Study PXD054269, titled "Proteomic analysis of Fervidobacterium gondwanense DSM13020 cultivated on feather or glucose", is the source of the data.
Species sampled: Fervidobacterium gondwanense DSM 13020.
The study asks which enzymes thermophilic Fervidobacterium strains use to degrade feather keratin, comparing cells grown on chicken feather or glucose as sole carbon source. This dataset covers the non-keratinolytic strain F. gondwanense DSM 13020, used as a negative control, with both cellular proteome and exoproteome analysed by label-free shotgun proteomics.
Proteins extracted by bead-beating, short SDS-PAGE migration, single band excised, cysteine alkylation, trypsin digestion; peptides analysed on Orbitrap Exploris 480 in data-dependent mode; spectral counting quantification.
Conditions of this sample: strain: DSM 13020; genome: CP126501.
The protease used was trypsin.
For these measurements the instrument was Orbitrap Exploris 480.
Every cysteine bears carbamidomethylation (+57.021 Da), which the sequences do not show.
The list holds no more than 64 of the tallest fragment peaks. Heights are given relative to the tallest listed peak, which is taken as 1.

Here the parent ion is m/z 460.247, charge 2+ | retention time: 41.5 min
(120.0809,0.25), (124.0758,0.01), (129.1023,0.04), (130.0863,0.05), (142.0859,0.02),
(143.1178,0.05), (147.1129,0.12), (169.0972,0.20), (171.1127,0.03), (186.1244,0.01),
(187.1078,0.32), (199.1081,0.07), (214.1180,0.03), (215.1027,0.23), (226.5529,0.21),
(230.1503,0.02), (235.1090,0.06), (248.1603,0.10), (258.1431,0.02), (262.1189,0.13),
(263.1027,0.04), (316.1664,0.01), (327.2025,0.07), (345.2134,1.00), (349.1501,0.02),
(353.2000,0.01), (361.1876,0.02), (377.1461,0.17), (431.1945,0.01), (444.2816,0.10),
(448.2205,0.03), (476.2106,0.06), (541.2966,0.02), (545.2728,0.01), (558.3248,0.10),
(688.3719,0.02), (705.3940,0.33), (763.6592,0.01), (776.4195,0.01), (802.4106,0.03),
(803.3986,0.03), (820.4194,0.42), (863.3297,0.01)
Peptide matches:
1. VDFNVPTK	99%
Modified residues: none
Monoisotopic mass: 918.4811 Da
Explained intensity: 87%
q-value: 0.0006
Measured neutral mass: 918.479 Da
Residues the ladder does not order: none
Fragment annotation: 120.0809: Imm-F | 129.1023: y1-H2O | 130.0863: y1-NH3 | 147.1129: y1 | 171.1127: int. PT-CO | 186.1244: int. NV-CO | 187.1078: a2 | 199.1081: int. PT | 214.1180: int. NV | 215.1027: b2 | 230.1503: y2-H2O | 235.1090: int. DF-CO | 248.1603: y2 | 262.1189: int. FN | 263.1027: int. DF | 327.2025: y3-H2O | 345.2134: y3 | 353.2000: y6++ | 361.1876: int. FNV | 377.1461: int. DFN | 444.2816: y4 | 448.2205: a4 | 476.2106: b4 | 541.2966: y5-NH3 | 558.3248: y5 | 688.3719: y6-NH3 | 705.3940: y6 | 802.4106: y7-H2O | 803.3986: y7-NH3 | 820.4194: y7